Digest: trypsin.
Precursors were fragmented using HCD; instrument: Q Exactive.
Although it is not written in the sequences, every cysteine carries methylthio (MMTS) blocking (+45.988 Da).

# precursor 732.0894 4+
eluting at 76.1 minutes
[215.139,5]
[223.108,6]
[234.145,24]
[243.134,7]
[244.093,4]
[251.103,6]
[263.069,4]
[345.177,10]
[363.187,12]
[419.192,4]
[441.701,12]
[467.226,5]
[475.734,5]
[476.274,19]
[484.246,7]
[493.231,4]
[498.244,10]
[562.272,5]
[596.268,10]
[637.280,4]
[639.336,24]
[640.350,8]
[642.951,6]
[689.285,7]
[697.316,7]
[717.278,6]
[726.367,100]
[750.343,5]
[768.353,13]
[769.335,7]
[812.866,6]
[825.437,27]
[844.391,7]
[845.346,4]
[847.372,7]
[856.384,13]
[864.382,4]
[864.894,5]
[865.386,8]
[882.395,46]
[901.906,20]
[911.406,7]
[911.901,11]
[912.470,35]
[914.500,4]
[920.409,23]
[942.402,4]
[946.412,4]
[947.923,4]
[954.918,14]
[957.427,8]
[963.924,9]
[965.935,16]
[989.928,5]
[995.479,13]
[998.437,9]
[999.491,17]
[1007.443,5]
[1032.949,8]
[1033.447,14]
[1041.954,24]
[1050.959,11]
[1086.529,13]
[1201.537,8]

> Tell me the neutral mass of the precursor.
2924.328 Da, i.e. (m/z − 1.00728) × 4.

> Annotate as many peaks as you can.
215.139 -> a2, 223.108 -> int. SY-CO, 234.145 -> y2, 243.134 -> b2, 244.093 -> int. QD, 251.103 -> int. SY, 345.177 -> y3-H2O, 363.187 -> y3, 441.701 -> b8^2+, 467.226 -> b4, 476.274 -> y4, 493.231 -> int. SYLE, 498.244 -> b9^2+, 562.272 -> b10^2+, 596.268 -> b5, 639.336 -> y5, 642.951 -> b17^3+, 697.316 -> b6, 726.367 -> y6, 750.343 -> b7-H2O, 768.353 -> b7, 812.866 -> b14^2+, 825.437 -> y7, 844.391 -> y15^2+, 847.372 -> b15-H2O^2+, 856.384 -> b15^2+, 864.382 -> b8-H2O, 882.395 -> b8, 901.906 -> y16^2+, 911.406 -> b16-H2O^2+, 911.901 -> b16-NH3^2+, 912.470 -> y8, 920.409 -> b16^2+, 954.918 -> b17-H2O^2+, 957.427 -> y17-NH3^2+, 963.924 -> b17^2+, 965.935 -> y17^2+, 995.479 -> b9, 998.437 -> b18-H2O^2+, 999.491 -> y9, 1007.443 -> b18^2+, 1041.954 -> b19-H2O^2+, 1050.959 -> b19^2+, 1086.529 -> y10

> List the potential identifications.
- IESHETANLQDDRN(+0.98)SQSSSVSYLESK - probable, 95%

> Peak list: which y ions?
y2, y3, y4, y5, y6, y7, y8, y9, y10, y15, y16 and y17.